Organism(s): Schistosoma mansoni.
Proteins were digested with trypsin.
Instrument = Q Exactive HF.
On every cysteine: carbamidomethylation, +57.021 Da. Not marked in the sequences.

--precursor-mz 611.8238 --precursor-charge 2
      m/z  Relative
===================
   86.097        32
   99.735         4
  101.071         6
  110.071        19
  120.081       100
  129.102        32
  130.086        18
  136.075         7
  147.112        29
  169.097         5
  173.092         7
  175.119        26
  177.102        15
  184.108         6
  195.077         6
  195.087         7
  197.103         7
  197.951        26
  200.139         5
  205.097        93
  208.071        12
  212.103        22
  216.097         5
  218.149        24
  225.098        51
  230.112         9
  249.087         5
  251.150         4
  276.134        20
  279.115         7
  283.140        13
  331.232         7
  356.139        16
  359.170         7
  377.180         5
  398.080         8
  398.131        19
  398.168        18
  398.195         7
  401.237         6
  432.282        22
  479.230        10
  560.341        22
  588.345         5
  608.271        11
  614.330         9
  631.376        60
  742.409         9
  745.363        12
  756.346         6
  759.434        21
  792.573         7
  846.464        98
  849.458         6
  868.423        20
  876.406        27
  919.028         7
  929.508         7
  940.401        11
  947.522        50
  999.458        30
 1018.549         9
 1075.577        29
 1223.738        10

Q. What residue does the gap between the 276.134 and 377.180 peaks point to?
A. The two peaks differ by 101.046; this matches threonine (T), residue mass 101.048.

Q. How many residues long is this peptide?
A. 12 amino acid residues.

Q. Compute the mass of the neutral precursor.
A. Neutral mass: 1221.633 Da; formula: (m/z − 1.00728) × 2.

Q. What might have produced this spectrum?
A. FGATSQAQTLAK
Certainty: secure, 99%
Close rivals: none in contention

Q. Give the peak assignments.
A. 86.097 (immonium L/I) | 101.071 (immonium Q) | 120.081 (immonium F) | 129.102 (y1-H2O) | 130.086 (y1-NH3) | 147.112 (y1) | 173.092 (int AT) | 177.102 (a2) | 200.139 (y2-H2O) | 205.097 (b2) | 212.103 (int QT-H2O) | 216.097 (int SQ) | 218.149 (y2) | 230.112 (int QT) | 276.134 (b3) | 331.232 (y3) | 359.170 (b4-H2O) | 377.180 (b4) | 432.282 (y4) | 560.341 (y5) | 631.376 (y6) | 742.409 (y7-NH3) | 759.434 (y7) | 846.464 (y8) | 929.508 (y9-H2O) | 947.522 (y9) | 1018.549 (y10) | 1075.577 (y11)
Looks chimeric with: SHMFIECTAK, charge 2, m/z 612.28; its peaks: 225.098 (b2) | 356.139 (b3) | 479.230 (y4) | 608.271 (y5) | 868.423 (y7) | 999.458 (y8)